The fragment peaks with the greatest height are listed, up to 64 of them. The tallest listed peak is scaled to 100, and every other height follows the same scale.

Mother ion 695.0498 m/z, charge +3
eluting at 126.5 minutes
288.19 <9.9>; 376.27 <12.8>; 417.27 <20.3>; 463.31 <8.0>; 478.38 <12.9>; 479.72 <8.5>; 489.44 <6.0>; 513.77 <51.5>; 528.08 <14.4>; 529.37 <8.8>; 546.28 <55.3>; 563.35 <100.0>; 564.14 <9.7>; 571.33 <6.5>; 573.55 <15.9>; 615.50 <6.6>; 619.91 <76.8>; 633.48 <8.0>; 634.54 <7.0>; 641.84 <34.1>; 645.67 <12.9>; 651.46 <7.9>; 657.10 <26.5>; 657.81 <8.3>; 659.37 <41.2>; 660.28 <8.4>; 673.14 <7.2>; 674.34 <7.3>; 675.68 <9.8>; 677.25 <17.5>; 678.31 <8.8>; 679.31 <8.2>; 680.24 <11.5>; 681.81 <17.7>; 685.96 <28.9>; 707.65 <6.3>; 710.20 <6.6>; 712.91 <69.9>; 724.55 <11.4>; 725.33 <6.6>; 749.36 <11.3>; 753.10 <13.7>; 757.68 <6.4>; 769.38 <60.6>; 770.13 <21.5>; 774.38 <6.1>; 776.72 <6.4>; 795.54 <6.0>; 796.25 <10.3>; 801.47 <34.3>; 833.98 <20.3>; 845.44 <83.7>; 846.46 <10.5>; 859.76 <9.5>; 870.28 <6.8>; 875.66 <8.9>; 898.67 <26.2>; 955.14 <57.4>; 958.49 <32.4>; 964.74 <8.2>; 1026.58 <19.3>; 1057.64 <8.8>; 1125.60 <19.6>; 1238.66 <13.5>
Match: [TMT6plex]-AQVTGDPGAVLWLEEIR, 0.99
PTMs: a TMT 6/10/11-plex tag on the N-terminus
Calculated monoisotopic mass: 2082.1312 Da
Precursor error: -1.8 ppm
Share of listed intensity explained: 67%
Backbone bonds with an ion: 10 of 16
Source protein: Ras GTPase-activating-like protein IQGAP3 (IQGAP3, Q86VI3)
Organism: Homo sapiens
Stretches of unproven order: A1-D6, P7-G8
Annotation:
288.19 <9.9> = y2; 376.27 <12.8> = ?; 417.27 <20.3> = y3; 463.31 <8.0> = ?; 478.38 <12.9> = b8++; 479.72 <8.5> = ?; 489.44 <6.0> = ?; 513.77 <51.5> = b9++; 528.08 <14.4> = ?; 529.37 <8.8> = y8++; 546.28 <55.3> = y4; 563.35 <100.0> = b10++; 564.14 <9.7> = ?; 571.33 <6.5> = ?; 573.55 <15.9> = ?; 615.50 <6.6> = ?; 619.91 <76.8> = b11++; 633.48 <8.0> = ?; 634.54 <7.0> = ?; 641.84 <34.1> = y11++; 645.67 <12.9> = ?; 651.46 <7.9> = ?; 657.10 <26.5> = ?; 657.81 <8.3> = ?; 659.37 <41.2> = y5; 660.28 <8.4> = y5 isotope; 673.14 <7.2> = ?; 674.34 <7.3> = ?; 675.68 <9.8> = ?; 677.25 <17.5> = ?; 678.31 <8.8> = ?; 679.31 <8.2> = ?; 680.24 <11.5> = ?; 681.81 <17.7> = ?; 685.96 <28.9> = ?; 707.65 <6.3> = ?; 710.20 <6.6> = ?; 712.91 <69.9> = b12++; 724.55 <11.4> = ?; 725.33 <6.6> = ?; 749.36 <11.3> = ?; 753.10 <13.7> = ?; 757.68 <6.4> = ?; 769.38 <60.6> = b13++; 770.13 <21.5> = ?; 774.38 <6.1> = ?; 776.72 <6.4> = ?; 795.54 <6.0> = ?; 796.25 <10.3> = ?; 801.47 <34.3> = b6; 833.98 <20.3> = b14++; 845.44 <83.7> = y6; 846.46 <10.5> = y6 isotope; 859.76 <9.5> = ?; 870.28 <6.8> = ?; 875.66 <8.9> = ?; 898.67 <26.2> = b15++; 955.14 <57.4> = b16++; 958.49 <32.4> = y7; 964.74 <8.2> = ?; 1026.58 <19.3> = b9; 1057.64 <8.8> = y8; 1125.60 <19.6> = b10; 1238.66 <13.5> = b11

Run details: Material from Homo sapiens was analysed. Recorded for this sample: fraction: 2. enzyme=trypsin. Fragmentation by CID; spectra measured on Orbitrap Fusion Lumos. Low-resolution MS/MS; allow 0.5 m/z on fragment masses.